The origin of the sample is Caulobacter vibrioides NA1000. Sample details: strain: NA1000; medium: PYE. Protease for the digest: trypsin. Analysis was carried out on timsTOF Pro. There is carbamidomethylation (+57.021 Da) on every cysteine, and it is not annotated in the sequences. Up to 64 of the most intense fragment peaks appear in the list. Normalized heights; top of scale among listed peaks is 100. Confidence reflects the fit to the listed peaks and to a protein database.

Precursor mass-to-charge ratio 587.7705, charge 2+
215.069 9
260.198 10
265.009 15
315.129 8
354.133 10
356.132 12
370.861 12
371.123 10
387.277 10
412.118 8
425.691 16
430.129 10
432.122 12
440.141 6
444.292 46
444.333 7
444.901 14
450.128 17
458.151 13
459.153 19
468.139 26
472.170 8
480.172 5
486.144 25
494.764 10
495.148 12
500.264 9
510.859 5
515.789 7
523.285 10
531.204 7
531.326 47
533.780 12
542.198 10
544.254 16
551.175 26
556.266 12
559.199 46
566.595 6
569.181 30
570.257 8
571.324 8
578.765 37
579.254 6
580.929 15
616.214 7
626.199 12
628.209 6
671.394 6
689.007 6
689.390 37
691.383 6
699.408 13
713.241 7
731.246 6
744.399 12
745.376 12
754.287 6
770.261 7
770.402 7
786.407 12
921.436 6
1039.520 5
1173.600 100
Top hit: EDGSN[Ammonia-loss]TGSGLVR
Chance of being right: 0.40
Observed mass: 1173.526 Da
Peak identities:
215.069 9 n/a
260.198 10 n/a
265.009 15 n/a
315.129 8 n/a
354.133 10 n/a
356.132 12 n/a
370.861 12 n/a
371.123 10 b4-18
387.277 10 y3
412.118 8 n/a
425.691 16 n/a
430.129 10 n/a
432.122 12 n/a
440.141 6 n/a
444.292 46 y4
444.333 7 n/a
444.901 14 n/a
450.128 17 n/a
458.151 13 a5
459.153 19 n/a
468.139 26 b5-18
472.170 8 n/a
480.172 5 n/a
486.144 25 b5
494.764 10 n/a
495.148 12 n/a
500.264 9 n/a
510.859 5 n/a
515.789 7 n/a
523.285 10 n/a
531.204 7 n/a
531.326 47 y5
533.780 12 n/a
542.198 10 n/a
544.254 16 n/a
551.175 26 n/a
556.266 12 n/a
559.199 46 n/a
566.595 6 n/a
569.181 30 b6-18
570.257 8 n/a
571.324 8 y6-17
578.765 37 precursor-18^2
579.254 6 precursor-17^2
580.929 15 n/a
616.214 7 n/a
626.199 12 b7-18
628.209 6 n/a
671.394 6 y7-18
689.007 6 n/a
689.390 37 y7
691.383 6 n/a
699.408 13 n/a
713.241 7 b8-18
731.246 6 b8
744.399 12 n/a
745.376 12 n/a
754.287 6 n/a
770.261 7 b9-18
770.402 7 n/a
786.407 12 y8
921.436 6 n/a
1039.520 5 n/a
1173.600 100 n/a